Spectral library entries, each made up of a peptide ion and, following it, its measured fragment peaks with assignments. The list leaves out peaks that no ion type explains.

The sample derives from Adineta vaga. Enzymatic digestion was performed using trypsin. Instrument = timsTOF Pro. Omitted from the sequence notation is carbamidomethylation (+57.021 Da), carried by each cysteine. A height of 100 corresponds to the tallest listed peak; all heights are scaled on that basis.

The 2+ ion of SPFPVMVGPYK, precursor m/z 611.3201
245.128  2 PF internal
314.148  4 b3-H2O
332.160  6 b3
407.228  4 y3
464.252  17 y4
563.320  13 y5
567.807  3 y10++
581.308  2 PVMVGP internal
659.321  3 b6
694.360  25 y6
758.391  2 b7
793.429  14 y7
815.414  3 b8
890.481  100 y8
1037.551  32 y9
1134.607  6 y10
1221.638  15 precursor
Est. probability: 99%

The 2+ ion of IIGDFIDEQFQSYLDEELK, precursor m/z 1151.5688
320.125  1 GDF internal
389.239  1 y3
399.225  2 b4
433.209  2 IGDF internal
518.283  2 y4
518.297  4 a5
546.292  6 b5
631.385  2 a6
633.307  7 y5
659.378  7 b6
746.394  5 y6
774.403  4 b7
903.445  3 b8
909.455  2 y7
996.490  5 y8
1031.506  4 b9
1124.550  4 y9
1178.573  2 b10
1271.617  4 y10
1306.635  1 b11
1399.674  1 y11
1643.743  1 y13
2075.944  8 y17
2189.023  4 y18
2302.114  100 precursor
Est. probability: 99%

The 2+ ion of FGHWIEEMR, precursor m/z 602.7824
259.093  1 EE internal
306.158  9 y2
324.146  6 b3-H2O
342.157  23 b3
372.180  1 IEE internal
381.169  3 GHW internal
435.202  6 y3
546.239  1 y4-H2O
547.219  2 y4-NH3
564.246  21 y4
641.320  6 b5
660.296  2 y5-NH3
677.330  64 y5
742.366  1 a6
770.366  3 b6
863.409  100 y6
871.409  2 a7
899.404  3 b7
1057.491  29 y8
1204.558  65 precursor
Est. probability: 99%

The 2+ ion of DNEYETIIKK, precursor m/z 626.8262
342.092  10 b3-NH3
359.123  7 b3
388.293  5 y3
501.371  14 y4
503.283  13 y8-H2O++
602.424  18 y5
617.821  12 precursor-H2O++
634.201  8 b5-NH3
731.469  48 y6
847.338  6 b7-H2O
876.516  6 y7-H2O
894.528  44 y7
1023.572  34 y8
1137.613  14 y9
1252.640  100 precursor
Est. probability: 99%